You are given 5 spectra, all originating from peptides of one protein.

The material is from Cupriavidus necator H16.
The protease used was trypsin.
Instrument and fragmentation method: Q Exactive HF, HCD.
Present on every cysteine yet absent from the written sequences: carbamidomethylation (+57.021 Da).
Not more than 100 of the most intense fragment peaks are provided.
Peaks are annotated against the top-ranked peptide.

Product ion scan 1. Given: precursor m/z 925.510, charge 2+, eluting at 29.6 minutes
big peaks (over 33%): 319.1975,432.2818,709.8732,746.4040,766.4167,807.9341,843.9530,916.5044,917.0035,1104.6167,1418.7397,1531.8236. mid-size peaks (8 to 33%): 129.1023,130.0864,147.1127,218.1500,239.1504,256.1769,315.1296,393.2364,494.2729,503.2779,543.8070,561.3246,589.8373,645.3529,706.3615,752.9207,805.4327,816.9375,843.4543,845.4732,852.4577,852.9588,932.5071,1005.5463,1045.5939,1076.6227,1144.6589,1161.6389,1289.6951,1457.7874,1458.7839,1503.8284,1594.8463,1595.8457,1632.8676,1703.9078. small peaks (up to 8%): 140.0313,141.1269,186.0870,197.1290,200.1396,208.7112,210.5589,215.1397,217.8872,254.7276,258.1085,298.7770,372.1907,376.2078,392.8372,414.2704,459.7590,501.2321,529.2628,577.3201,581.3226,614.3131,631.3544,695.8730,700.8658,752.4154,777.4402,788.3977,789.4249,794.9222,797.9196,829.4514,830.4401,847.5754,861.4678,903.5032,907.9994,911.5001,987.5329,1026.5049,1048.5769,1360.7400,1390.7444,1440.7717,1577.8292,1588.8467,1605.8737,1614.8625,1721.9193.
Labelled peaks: 147.1127 [y(1) +K], 218.1500 [y(2) +A], 319.1975 [y(3) +T], 432.2818 [y(4) +I], 561.3246 [y(5) +E], 746.4040 [y(7) +GQ], 845.4732 [y(8) +V], 932.5071 [y(9) +S], 1045.5939 [y(10) +L], 1144.6589 [y(11) +V], 1360.7400 [y(13) +SE], 1457.7874 [y(14) +P], 1594.8463 [y(15) +H], 797.9196 [y(15)^2], 256.1769 [b(2) +VR], 393.2364 [b(3) +H], 577.3201 [b(5) +PS], 706.3615 [b(6) +E], 805.4327 [b(7) +V], 459.7590 [b(8)^2 +L], 1005.5463 [b(9) +S], 503.2779 [b(9)^2], 1104.6167 [b(10) +V], 1161.6389 [b(11) +G], 581.3226 [b(11)^2], 1289.6951 [b(12) +Q], 645.3529 [b(12)^2], 1418.7397 [b(13) +E], 709.8732 [b(13)^2], 1531.8236 [b(14) +I], 766.4167 [b(14)^2], 1632.8676 [b(15) +T], 816.9375 [b(15)^2], 1703.9078 [b(16) +A], 852.4577 [b(16)^2], 129.1023 [y(1)-H2O], 130.0864 [y(1)-NH3], 200.1396 [y(2)-H2O], 414.2704 [y(4)-H2O], 1440.7717 [y(14)-NH3], 1577.8292 [y(15)-NH3], 239.1504 [b(2)-NH3], 376.2078 [b(3)-NH3], 788.3977 [b(7)-NH3], 987.5329 [b(9)-H2O], 494.2729 [b(9)-H2O^2], 543.8070 [b(10)-H2O^2], 700.8658 [b(13)-H2O^2], 1614.8625 [b(15)-H2O], 807.9341 [b(15)-H2O^2], 843.4543 [b(16)-H2O^2], 777.4402 [a(7)], 1076.6227 [a(10)], 1390.7444 [a(13)], 1503.8284 [a(14)], 916.5044 [p-H2O^2], 917.0035 [p-NH3^2], 186.0870 [int(GQ)], 197.1290 [int(IT-H2O)], 215.1397 [int(IT)], 258.1085 [int(QE)], 315.1296 [int(GQE)], 372.1907 [int(SVGQ)], 843.9530 [b(16)-H2O^2 iso1], 852.9588 [b(16)^2 iso1], 1458.7839 [y(14) iso1], 1595.8457 [y(15) iso1]
Assignment: VRHPSEVLSVGQEITAK
ID confidence: firm

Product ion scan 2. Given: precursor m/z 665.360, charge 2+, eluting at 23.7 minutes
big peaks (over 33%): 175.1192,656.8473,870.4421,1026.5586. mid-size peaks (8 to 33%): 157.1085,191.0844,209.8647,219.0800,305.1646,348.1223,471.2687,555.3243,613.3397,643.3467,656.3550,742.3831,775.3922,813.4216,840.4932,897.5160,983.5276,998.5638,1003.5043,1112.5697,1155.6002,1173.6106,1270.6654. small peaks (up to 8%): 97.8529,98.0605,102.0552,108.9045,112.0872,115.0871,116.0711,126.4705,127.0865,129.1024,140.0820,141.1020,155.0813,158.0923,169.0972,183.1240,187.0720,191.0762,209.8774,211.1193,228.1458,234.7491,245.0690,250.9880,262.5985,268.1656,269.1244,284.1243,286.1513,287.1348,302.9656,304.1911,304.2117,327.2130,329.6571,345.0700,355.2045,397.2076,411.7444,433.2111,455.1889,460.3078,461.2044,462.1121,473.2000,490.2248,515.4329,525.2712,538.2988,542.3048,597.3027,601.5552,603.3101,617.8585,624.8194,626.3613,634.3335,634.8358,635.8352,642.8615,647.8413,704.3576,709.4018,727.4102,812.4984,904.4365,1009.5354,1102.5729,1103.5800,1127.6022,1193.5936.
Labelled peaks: 175.1192 [y(1) +R], 490.2248 [y(4) +GEE], 603.3101 [y(5) +L], 704.3576 [y(6) +T], 775.3922 [y(7) +A], 904.4365 [y(8) +E], 1003.5043 [y(9) +V], 1102.5729 [y(10) +V], 1173.6106 [y(11) +A], 228.1458 [b(2) +RA], 327.2130 [b(3) +V], 555.3243 [b(5) +VE], 626.3613 [b(6) +A], 727.4102 [b(7) +T], 840.4932 [b(8) +L], 897.5160 [b(9) +G], 1026.5586 [b(10) +E], 1155.6002 [b(11) +E], 157.1085 [y(1)-H2O], 158.0923 [y(1)-NH3], 286.1513 [y(2)-H2O], 287.1348 [y(2)-NH3], 473.2000 [y(4)-NH3], 211.1193 [b(2)-NH3], 538.2988 [b(5)-NH3], 709.4018 [b(7)-H2O], 355.2045 [b(7)-H2O^2], 411.7444 [b(8)-H2O^2], 1009.5354 [b(10)-NH3], 812.4984 [a(8)], 998.5638 [a(10)], 1127.6022 [a(11)], 656.3550 [p-H2O^2], 656.8473 [p-NH3^2], 187.0720 [int(GE)], 102.0552 [imm. E], 112.0872 [imm. R-NH3], 1103.5800 [y(10) iso1]
Assignment: RAVVEATLGEER
ID confidence: firm
Likely also present: M[Oxidation]AELGAEAAPAQR (2+, m/z 665.82): 219.0800 [b(2)], 348.1223 [b(3)], 461.2044 [b(4)], 471.2687 [y(4)], 542.3048 [y(5)], 613.3397 [y(6)], 742.3831 [y(7)], 813.4216 [y(8)], 870.4421 [y(9)], 983.5276 [y(10)], 1112.5697 [y(11)]

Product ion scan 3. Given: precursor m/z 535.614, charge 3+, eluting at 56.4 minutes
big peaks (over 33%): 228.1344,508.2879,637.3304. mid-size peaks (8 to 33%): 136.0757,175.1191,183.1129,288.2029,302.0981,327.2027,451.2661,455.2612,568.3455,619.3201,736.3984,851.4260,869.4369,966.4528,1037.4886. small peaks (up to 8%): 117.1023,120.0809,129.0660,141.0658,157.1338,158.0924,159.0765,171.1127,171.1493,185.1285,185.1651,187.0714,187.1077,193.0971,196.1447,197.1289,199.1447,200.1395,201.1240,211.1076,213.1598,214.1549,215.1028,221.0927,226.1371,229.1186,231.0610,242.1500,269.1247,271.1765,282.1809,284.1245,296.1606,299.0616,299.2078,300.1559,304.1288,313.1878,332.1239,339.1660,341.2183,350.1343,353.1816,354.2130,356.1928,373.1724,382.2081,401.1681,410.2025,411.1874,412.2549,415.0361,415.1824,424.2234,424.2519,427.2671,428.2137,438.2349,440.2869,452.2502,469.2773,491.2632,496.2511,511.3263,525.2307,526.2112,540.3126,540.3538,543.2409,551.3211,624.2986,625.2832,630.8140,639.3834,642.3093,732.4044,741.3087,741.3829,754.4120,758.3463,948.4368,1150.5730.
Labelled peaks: 175.1191 [y(1) +R], 288.2029 [y(2) +L], 451.2661 [y(3) +Y], 226.1371 [y(3)^2], 508.2879 [y(4) +G], 637.3304 [y(5) +E], 736.3984 [y(6) +V], 851.4260 [y(7) +D], 966.4528 [y(8) +D], 1037.4886 [y(9) +A], 1150.5730 [y(10) +L], 129.0660 [b(2) +GA], 228.1344 [b(3) +V], 327.2027 [b(4) +V], 455.2612 [b(5) +Q], 568.3455 [b(6) +L], 639.3834 [b(7) +A], 754.4120 [b(8) +D], 869.4369 [b(9) +D], 158.0924 [y(1)-NH3], 271.1765 [y(2)-NH3], 491.2632 [y(4)-NH3], 619.3201 [y(5)-H2O], 948.4368 [y(8)-H2O], 630.8140 [y(11)-H2O^2], 438.2349 [b(5)-NH3], 551.3211 [b(6)-NH3], 200.1395 [a(3)], 299.2078 [a(4)], 427.2671 [a(5)], 540.3538 [a(6)], 157.1338 [int(LA-CO)], 159.0765 [int(AD-CO)], 171.1127 [int(AV)], 171.1493 [int(VV-CO)], 185.1285 [int(LA)], 187.0714 [int(AD)], 187.1077 [int(DV-CO)], 193.0971 [int(GY-CO)], 199.1447 [int(VV)], 201.1240 [int(VE-CO)], 211.1076 [int(VE-H2O)], 214.1549 [int(QL-CO)], 215.1028 [int(DV)], 221.0927 [int(GY)], 229.1186 [int(VE)], 231.0610 [int(DD)], 242.1500 [int(QL)], 300.1559 [int(LAD)], 302.0981 [int(ADD)], 313.1878 [int(QLA)], 332.1239 [int(EGY-H2O)], 341.2183 [int(VQL)], 350.1343 [int(EGY)], 401.1681 [int(ADDV)], 412.2549 [int(VQLA)], 415.1824 [int(LADD)], 428.2137 [int(QLAD)], 440.2869 [int(VVQL)], 136.0757 [imm. Y]
Assignment: GAVVQLADDVEGYLR
ID confidence: firm

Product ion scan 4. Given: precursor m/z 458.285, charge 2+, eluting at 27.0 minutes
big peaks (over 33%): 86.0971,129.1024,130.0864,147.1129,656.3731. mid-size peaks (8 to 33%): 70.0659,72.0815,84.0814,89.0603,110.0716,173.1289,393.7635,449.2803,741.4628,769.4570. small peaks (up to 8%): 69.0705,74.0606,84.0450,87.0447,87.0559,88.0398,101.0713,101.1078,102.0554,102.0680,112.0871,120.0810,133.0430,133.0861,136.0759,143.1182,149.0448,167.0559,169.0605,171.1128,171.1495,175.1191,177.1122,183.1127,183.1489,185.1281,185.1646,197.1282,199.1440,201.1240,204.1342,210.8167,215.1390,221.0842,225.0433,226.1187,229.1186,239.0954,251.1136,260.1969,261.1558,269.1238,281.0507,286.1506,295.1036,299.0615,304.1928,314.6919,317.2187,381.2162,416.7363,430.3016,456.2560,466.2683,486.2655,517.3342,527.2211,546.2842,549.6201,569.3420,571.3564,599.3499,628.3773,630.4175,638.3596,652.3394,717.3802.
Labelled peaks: 147.1129 [y(1) +K], 260.1969 [y(2) +I], 317.2187 [y(3) +G], 430.3016 [y(4) +L], 517.3342 [y(5) +S], 630.4175 [y(6) +I], 393.7635 [y(7)^2 +R], 286.1506 [b(2) +ER], 486.2655 [b(4) +IS], 599.3499 [b(5) +L], 656.3731 [b(6) +G], 769.4570 [b(7) +I], 129.1024 [y(1)-H2O], 130.0864 [y(1)-NH3], 269.1238 [b(2)-NH3], 638.3596 [b(6)-H2O], 102.0554 [a(1)], 571.3564 [a(5)], 628.3773 [a(6)], 741.4628 [a(7)], 449.2803 [p-H2O^2], 143.1182 [int(LG-CO)], 171.1128 [int(LG)], 173.1289 [int(IS-CO)], 183.1127 [int(IS-H2O)], 201.1240 [int(IS)], 84.0450 [imm. E-H2O], 84.0814 [imm. K-NH3], 86.0971 [imm. L/I], 101.1078 [imm. K], 112.0871 [imm. R-NH3]
Assignment: ERISLGIK
ID confidence: firm

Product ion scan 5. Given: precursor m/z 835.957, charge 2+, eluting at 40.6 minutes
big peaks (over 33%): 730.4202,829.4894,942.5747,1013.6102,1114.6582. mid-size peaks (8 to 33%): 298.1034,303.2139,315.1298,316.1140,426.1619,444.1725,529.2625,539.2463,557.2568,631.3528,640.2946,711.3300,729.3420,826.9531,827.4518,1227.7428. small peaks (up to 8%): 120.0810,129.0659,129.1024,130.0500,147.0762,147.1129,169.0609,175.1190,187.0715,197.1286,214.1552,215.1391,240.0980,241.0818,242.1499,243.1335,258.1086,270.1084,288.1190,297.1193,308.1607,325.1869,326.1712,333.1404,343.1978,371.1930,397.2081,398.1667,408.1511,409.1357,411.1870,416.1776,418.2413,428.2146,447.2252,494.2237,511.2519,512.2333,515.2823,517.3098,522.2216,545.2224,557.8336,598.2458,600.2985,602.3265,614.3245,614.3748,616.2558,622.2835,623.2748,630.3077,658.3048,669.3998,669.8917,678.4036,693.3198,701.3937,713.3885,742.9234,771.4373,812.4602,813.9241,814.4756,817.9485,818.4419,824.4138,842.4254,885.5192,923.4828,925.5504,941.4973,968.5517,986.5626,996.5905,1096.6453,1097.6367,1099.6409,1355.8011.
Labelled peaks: 147.1129 [y(1) +K], 303.2139 [y(2) +R], 418.2413 [y(3) +D], 517.3098 [y(4) +V], 631.3528 [y(5) +N], 730.4202 [y(6) +V], 829.4894 [y(7) +V], 942.5747 [y(8) +L], 1013.6102 [y(9) +A], 1114.6582 [y(10) +T], 557.8336 [y(10)^2], 1227.7428 [y(11) +I], 614.3748 [y(11)^2], 1355.8011 [y(12) +Q], 678.4036 [y(12)^2], 742.9234 [y(13)^2 +E], 771.4373 [y(14)^2 +G], 187.0715 [b(2) +EG], 316.1140 [b(3) +E], 444.1725 [b(4) +Q], 557.2568 [b(5) +I], 658.3048 [b(6) +T], 729.3420 [b(7) +A], 842.4254 [b(8) +L], 941.4973 [b(9) +V], 129.1024 [y(1)-H2O], 614.3245 [y(5)-NH3], 713.3885 [y(6)-NH3], 812.4602 [y(7)-NH3], 925.5504 [y(8)-NH3], 996.5905 [y(9)-NH3], 1096.6453 [y(10)-H2O], 1097.6367 [y(10)-NH3], 669.3998 [y(12)-H2O^2], 669.8917 [y(12)-NH3^2], 169.0609 [b(2)-H2O], 298.1034 [b(3)-H2O], 426.1619 [b(4)-H2O], 539.2463 [b(5)-H2O], 640.2946 [b(6)-H2O], 711.3300 [b(7)-H2O], 824.4138 [b(8)-H2O], 923.4828 [b(9)-H2O], 288.1190 [a(3)], 416.1776 [a(4)], 529.2625 [a(5)], 630.3077 [a(6)], 826.9531 [p-H2O^2], 827.4518 [p-NH3^2], 197.1286 [int(IT-H2O)], 214.1552 [int(QI-CO)], 215.1391 [int(IT)], 240.0980 [int(EQ-H2O)], 242.1499 [int(QI)], 258.1086 [int(EQ)], 297.1193 [int(GEQ-H2O)], 315.1298 [int(GEQ)], 325.1869 [int(QIT-H2O)], 343.1978 [int(QIT)], 371.1930 [int(EQI)], 428.2146 [int(GEQI)]
Assignment: EGEQITALVVNVDRK
ID confidence: firm

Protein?
30S ribosomal protein S1 (rpsA, Q0KDH6).

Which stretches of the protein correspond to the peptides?
RAVVEATLGEER (176-187), VRHPSEVLSVGQEITAK (233-249), ERISLGIK (432-439), GAVVQLADDVEGYLR (470-484), EGEQITALVVNVDRK (502-516).

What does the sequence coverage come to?
The sequence coverage is 67 of 564 residues, equal to 12%.